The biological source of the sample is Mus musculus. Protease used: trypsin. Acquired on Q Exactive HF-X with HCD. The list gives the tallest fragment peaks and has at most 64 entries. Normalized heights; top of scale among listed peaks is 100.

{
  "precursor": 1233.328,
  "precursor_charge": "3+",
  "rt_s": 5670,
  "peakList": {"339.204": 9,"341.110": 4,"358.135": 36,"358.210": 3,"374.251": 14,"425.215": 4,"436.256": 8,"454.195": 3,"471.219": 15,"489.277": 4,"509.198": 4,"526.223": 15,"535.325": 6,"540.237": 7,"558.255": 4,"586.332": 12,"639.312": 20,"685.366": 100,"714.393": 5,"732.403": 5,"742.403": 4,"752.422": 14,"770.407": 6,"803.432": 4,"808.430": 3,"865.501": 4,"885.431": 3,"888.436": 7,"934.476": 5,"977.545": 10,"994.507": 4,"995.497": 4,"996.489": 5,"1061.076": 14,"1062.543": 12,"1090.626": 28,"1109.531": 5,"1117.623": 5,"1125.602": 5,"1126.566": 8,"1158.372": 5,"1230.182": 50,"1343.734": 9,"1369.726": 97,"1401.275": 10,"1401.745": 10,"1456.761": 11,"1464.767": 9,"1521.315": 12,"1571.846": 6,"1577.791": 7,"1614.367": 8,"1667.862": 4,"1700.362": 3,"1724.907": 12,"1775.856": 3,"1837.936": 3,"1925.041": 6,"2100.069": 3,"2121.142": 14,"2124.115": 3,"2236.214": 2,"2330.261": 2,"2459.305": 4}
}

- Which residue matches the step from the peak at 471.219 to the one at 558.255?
  Gap of 87.036 observed, consistent with residue mass 87.032 for serine (S).

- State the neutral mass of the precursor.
  The neutral mass is 3696.962 Da, from (m/z − 1.00728) × 3.

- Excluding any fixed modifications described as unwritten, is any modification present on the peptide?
  No.

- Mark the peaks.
  internal-IPQ 339.204, b3-NH3 341.110, b3 358.135, y3 374.251, internal-PQLP 436.256, b4-NH3 454.195, b4 471.219, y4 489.277, internal-PQLPV 535.325, b5-H2O 540.237, b5 558.255, b6-H2O 639.312, y14++ 685.366, y7-H2O 714.393, y7 732.403, a7 742.403, b7 770.407, y8 803.432, y9 934.476, b9-H2O 994.507, b9-NH3 995.497, y23++ 1061.076, y11 1062.543, b11-NH3 1109.531, y24++ 1117.623, b11 1126.566, y26++ 1230.182, y29++ 1343.734, y14 1369.726, b14 1464.767, y32++ 1521.315, y34++ 1614.367, y18 1667.862, y19 1724.907, y21 1925.041, y23 2121.142, y26 2459.305

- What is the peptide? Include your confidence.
  NNEISVIQNGGIPQLPVSLGGGAIPPLGAMASGVDKAR - 0.99

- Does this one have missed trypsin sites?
  The sequence shows 1: after K36.

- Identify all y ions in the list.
  y3, y4, y7, y8, y9, y11, y14, y18, y19, y21, y23, y24, y26, y29, y32 and y34.

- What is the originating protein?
  Sal-like protein 3 (Sall3, Q62255), residues 1247 to 1284.

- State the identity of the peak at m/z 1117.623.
  m/z 1117.623: y24++, the last 24 residues (LPVSLGGGAIPPLGAMASGVDKAR), charge 2+.